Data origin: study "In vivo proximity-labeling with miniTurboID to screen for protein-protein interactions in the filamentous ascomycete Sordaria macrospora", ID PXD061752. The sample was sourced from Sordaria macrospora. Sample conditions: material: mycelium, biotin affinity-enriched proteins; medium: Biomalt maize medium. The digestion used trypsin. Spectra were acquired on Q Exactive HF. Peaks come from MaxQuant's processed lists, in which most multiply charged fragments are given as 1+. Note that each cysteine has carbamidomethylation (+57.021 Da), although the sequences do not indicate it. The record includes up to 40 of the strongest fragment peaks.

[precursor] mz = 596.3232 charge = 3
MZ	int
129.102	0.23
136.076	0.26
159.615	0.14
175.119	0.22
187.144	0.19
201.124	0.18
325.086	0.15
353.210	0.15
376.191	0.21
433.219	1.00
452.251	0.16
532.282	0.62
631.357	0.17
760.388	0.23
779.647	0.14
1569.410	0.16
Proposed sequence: LTKEDIDIVEVVGGGSR - 90%
Mods: none; Formula: C76H131N21O28; Theoretical neutral mass: 1785.9472 Da; Error: +0.3 ppm; Backbone bonds with an ion: 6 of 16; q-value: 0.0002; Source protein: Heat shock protein Hsp88 (SMACR_01721, A0A8S8ZYJ1); Location: 328-344; Measured neutral mass: 1785.948 Da
Matched peaks: y1 (175.119), y4 (376.191), y5 (433.219), y6 (532.282), y7 (631.357), y8 (760.388), a2 (187.144)